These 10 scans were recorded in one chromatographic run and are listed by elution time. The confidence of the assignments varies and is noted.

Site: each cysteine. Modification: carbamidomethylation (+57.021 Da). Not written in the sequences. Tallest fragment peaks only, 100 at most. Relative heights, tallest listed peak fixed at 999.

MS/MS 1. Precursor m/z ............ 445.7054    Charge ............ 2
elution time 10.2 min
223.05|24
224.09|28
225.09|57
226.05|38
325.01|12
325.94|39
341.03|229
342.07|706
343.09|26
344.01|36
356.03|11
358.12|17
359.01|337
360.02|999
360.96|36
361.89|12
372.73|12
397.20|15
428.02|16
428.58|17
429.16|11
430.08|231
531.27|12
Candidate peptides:
  QSSGNGMIP (likely)
Fragment assignments:
  342.07 y3-H2O+ or b4-H2O+
  360.02 y3+ or b4+

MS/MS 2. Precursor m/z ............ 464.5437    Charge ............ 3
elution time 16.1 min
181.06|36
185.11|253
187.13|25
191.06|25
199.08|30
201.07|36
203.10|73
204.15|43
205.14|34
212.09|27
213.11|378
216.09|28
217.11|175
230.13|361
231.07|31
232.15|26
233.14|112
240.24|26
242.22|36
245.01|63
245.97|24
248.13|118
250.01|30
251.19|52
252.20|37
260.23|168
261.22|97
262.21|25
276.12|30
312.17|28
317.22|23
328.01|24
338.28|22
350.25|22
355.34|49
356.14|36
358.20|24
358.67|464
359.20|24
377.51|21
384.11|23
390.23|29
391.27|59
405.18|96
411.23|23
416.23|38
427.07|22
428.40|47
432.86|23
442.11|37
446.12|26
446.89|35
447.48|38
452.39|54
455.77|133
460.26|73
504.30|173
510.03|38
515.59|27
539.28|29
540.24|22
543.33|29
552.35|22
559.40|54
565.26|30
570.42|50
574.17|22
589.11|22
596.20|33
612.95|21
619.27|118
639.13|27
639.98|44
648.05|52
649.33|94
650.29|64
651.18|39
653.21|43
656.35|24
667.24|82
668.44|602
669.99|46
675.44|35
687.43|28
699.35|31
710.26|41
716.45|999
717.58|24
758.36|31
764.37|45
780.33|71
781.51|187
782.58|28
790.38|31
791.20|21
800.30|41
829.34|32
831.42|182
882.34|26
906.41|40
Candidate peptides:
  DEEDLDSKPDTK (probable)
Fragment assignments:
  217.11 a2+
  230.13 y2-H2O+
  245.01 b2+
  248.13 y2+
  460.26 y4+
  675.44 y6+
  790.38 y7+

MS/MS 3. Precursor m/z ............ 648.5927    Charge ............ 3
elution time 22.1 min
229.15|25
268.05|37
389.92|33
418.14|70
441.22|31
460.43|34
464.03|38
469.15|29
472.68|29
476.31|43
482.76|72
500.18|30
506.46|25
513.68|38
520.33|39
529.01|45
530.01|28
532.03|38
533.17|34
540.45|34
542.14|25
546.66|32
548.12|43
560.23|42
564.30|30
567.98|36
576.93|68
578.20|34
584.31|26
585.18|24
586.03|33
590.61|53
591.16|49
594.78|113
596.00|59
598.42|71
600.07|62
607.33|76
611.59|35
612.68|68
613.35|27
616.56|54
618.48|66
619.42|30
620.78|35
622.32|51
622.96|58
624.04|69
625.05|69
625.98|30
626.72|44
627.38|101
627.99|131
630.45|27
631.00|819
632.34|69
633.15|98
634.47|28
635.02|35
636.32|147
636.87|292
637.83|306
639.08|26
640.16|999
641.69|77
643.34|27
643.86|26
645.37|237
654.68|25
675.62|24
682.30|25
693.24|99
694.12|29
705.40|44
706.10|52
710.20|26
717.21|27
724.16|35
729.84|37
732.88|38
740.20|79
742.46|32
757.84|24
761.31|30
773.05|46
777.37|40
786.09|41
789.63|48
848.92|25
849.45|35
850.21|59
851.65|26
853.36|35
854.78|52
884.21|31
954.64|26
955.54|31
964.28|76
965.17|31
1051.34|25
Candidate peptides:
  [Gln->pyro-Glu]-QRHEEDGEMGVCDEGGR (probable)
Fragment assignments:
  268.05 b2+
  645.37 b5-H2O+
  693.24 y6+
  694.12 y6+ iso1
  964.28 b8+
  965.17 b8+ iso1

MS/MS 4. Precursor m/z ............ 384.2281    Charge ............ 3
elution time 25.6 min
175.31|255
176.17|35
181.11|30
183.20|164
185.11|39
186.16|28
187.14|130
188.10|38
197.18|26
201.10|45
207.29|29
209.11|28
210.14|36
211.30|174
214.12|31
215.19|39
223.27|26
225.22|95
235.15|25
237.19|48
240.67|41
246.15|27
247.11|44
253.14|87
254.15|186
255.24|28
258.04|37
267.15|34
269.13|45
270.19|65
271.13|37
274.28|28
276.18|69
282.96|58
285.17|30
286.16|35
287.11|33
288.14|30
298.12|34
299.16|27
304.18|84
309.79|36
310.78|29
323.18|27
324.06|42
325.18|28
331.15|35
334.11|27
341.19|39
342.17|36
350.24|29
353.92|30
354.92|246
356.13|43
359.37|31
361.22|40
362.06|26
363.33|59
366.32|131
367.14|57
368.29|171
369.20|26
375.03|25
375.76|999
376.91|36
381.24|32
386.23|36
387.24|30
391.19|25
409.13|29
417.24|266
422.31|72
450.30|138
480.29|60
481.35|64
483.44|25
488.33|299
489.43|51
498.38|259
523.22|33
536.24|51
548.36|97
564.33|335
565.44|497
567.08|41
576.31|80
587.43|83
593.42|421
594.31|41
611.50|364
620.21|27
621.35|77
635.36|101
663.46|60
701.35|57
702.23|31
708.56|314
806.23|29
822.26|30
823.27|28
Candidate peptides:
  RPPVNVAIER (confident)
Fragment assignments:
  254.15 b2+
  304.18 y2+
  417.24 y3+
  450.30 b4+
  488.33 y4+
  489.43 y4+ iso1
  564.33 b5+
  587.43 y5+
  663.46 b6+
  701.35 y6+
  702.23 y6+ iso1

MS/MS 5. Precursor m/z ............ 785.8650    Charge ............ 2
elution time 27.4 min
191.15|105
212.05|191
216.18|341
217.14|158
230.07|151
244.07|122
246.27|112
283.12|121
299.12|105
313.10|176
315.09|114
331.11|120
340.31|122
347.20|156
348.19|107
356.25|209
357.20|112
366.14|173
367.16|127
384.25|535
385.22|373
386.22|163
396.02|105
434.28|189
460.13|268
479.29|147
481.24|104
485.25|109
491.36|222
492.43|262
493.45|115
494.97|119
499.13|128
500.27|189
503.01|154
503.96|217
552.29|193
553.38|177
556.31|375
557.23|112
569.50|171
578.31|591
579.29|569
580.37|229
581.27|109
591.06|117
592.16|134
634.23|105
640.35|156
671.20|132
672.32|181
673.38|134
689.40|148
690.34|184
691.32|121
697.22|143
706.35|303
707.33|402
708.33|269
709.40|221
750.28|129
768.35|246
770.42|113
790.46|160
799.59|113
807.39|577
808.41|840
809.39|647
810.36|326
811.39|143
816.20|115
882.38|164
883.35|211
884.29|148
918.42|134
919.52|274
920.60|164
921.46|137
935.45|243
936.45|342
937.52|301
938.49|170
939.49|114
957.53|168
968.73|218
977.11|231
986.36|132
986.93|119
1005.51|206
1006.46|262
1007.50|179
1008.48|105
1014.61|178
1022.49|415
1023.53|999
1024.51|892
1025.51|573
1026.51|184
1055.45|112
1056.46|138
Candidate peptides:
  SENEPGPPEAESTVK (probable)
Fragment assignments:
  246.27 y2+
  313.10 b3-H2O+
  331.11 b3+
  347.20 y3+
  434.28 y4+
  460.13 b4+
  556.31 y11++
  634.23 y6+
  790.46 b8-H2O+
  808.41 b8+
  919.52 b9-H2O+
  920.60 b9-H2O+ iso1
  957.53 y9+
  1014.61 y10+

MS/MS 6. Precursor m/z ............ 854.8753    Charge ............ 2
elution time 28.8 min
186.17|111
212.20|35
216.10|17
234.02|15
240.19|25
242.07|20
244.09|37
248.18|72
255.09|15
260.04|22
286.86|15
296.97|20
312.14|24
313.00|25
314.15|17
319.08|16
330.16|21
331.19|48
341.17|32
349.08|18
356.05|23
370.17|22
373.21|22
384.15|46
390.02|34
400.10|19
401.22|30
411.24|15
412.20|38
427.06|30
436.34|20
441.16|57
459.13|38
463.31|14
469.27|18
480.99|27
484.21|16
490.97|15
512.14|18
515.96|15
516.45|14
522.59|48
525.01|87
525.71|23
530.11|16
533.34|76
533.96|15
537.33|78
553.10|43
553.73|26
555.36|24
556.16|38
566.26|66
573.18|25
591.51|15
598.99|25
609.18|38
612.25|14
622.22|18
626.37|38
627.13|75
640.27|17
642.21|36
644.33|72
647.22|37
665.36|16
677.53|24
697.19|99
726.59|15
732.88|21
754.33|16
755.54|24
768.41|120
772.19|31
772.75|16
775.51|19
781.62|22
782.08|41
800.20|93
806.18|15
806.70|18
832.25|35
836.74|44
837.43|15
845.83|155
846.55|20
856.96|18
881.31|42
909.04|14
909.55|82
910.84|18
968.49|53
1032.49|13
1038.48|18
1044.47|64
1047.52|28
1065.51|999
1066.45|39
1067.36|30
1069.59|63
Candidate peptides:
  NASGADGAPSLACTSDSK (confident)
Fragment assignments:
  186.17 b2+
  312.14 b4-H2O+
  330.16 b4+
  331.19 y3-H2O+
  373.21 a5+
  384.15 b5-NH3+
  401.22 b5+
  436.34 y4+
  533.34 y10++
  537.33 y5+
  555.36 b7-H2O+
  556.16 b7-NH3+
  626.37 b8-H2O+
  644.33 b8+
  697.19 y6+
  768.41 y7+
  845.83 p-H2O++
  968.49 y9+
  1047.52 y10-H2O+
  1065.51 y10+
  1066.45 y10+ iso1

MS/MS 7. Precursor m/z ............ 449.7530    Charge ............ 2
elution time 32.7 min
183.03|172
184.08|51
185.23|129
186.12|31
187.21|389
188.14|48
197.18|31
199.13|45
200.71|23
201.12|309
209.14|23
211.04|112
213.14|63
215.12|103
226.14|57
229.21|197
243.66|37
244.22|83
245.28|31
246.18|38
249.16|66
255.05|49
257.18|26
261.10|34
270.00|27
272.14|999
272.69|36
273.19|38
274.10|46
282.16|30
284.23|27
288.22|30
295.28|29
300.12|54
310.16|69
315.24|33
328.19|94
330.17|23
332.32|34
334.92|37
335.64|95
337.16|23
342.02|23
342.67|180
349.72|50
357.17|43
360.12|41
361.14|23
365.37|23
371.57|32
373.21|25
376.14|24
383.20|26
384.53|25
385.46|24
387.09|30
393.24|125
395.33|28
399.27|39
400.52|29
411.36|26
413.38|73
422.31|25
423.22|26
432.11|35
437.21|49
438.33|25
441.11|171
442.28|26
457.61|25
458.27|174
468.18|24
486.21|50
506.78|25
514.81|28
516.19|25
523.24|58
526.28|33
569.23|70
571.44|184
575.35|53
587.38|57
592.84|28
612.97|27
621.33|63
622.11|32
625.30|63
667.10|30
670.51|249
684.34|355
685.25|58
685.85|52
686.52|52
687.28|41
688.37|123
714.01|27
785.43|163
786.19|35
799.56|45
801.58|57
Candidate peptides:
  EVVIADPR (confident)
Fragment assignments:
  201.12 a2+
  211.04 b2-H2O+
  229.21 b2+
  272.14 y2+
  328.19 b3+
  335.64 y6++
  458.27 y4+
  571.44 y5+
  670.51 y6+

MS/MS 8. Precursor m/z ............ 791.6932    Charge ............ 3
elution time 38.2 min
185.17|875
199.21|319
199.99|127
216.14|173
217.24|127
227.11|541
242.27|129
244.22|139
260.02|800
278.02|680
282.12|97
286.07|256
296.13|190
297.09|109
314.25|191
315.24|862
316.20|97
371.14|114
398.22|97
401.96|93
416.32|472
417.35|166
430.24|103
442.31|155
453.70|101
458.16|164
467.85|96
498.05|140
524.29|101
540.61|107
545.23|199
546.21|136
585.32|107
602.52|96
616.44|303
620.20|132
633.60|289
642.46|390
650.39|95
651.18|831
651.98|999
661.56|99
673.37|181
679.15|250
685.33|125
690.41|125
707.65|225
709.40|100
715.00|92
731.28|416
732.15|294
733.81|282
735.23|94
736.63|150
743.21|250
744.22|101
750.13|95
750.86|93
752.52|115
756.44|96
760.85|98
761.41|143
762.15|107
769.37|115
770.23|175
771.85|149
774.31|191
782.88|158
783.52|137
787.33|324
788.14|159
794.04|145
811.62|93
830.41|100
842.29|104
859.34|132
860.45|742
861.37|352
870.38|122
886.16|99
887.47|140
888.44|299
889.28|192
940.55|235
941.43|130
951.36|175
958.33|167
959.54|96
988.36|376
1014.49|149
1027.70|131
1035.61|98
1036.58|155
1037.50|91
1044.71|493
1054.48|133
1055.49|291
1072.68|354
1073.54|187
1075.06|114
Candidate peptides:
  ALTPDSASSGANPESQEDAETPAK (confident)
Fragment assignments:
  185.17 b2+
  286.07 b3+
  315.24 y3+
  416.32 y4+
  417.35 y4+ iso1
  545.23 y5+
  585.32 b6+ or b13++
  616.44 y6+
  651.18 y12++
  731.28 y7+
  830.41 b9+
  860.45 y8+
  861.37 y8+ iso1
  887.47 b10+
  988.36 y9+
  1044.71 y21++
  1072.68 b12+
  1073.54 b12+ iso1

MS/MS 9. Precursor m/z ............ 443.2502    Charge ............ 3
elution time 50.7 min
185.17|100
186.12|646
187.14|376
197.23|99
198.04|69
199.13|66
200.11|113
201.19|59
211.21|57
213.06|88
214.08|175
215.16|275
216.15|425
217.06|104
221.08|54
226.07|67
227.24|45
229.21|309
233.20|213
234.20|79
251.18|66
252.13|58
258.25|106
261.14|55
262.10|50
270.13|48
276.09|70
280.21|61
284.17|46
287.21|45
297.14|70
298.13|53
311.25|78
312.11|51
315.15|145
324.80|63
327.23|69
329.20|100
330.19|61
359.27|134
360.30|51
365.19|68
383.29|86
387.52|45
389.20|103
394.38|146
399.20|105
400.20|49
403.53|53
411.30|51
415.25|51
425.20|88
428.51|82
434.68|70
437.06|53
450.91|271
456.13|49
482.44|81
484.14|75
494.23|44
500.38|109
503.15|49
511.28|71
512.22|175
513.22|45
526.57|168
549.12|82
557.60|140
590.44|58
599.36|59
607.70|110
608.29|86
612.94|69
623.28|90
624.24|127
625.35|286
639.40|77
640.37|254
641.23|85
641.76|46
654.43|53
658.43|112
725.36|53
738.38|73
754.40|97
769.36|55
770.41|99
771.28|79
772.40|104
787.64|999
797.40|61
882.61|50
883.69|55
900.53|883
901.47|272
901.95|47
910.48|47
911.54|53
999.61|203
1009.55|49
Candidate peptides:
  LTNVLFNHLEK (confident)
Fragment assignments:
  197.23 b2-H2O+
  215.16 b2+
  276.09 y2+
  311.25 b3-H2O+
  329.20 b3+
  389.20 y3+
  394.38 y6++
  411.30 b4-NH3+
  450.91 y7++
  500.38 y8++
  557.60 y9++
  640.37 y5+
  641.23 y5+ iso1
  770.41 y6-NH3+
  787.64 y6+
  900.53 y7+
  901.47 y7+ iso1
  999.61 y8+

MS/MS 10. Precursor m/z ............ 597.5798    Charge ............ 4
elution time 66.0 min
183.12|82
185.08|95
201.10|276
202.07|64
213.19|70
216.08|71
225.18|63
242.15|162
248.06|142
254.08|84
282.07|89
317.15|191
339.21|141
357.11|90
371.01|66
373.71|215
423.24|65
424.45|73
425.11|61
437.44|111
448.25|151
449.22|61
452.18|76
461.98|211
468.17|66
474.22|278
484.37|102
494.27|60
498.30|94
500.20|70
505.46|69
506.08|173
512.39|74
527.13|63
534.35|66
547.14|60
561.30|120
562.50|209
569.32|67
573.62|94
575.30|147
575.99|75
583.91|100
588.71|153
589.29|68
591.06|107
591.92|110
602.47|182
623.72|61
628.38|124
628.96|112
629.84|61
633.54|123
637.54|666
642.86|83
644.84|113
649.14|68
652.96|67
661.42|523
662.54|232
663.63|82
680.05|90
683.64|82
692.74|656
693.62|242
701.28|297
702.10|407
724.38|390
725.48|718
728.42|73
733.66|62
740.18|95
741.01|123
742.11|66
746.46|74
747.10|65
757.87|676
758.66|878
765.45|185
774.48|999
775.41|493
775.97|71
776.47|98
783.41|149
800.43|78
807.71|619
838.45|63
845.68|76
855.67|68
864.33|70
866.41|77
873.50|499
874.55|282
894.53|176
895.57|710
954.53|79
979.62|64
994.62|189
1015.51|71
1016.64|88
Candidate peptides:
  LRDLYLVLQEEYHLKPETK (confident)
Fragment assignments:
  242.15 a2+
  248.06 y2+
  437.44 b7++
  474.22 y4+
  498.30 b4+
  602.47 y5+
  637.54 y10++
  661.42 b5+
  662.54 b5+ iso1
  757.87 y12++
  774.48 b6+
  775.41 b6+ iso1
  807.71 y13++
  873.50 b7+
  874.55 b7+ iso1
  1015.51 y8+

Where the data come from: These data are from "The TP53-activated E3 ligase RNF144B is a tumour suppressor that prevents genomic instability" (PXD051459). In terms of species, the sample is from Mus musculus. Sample conditions: material: oncogene-expressing (E1A, HRas G12V) mouse embryonic fibroblasts; genotype: control shRNA (Renilla); medium: DMEM with 10% FBS. enzyme=trypsin. Note that the data were acquired on Orbitrap Eclipse with HCD fragmentation. The fragment scans are low resolution (about ±0.5 m/z).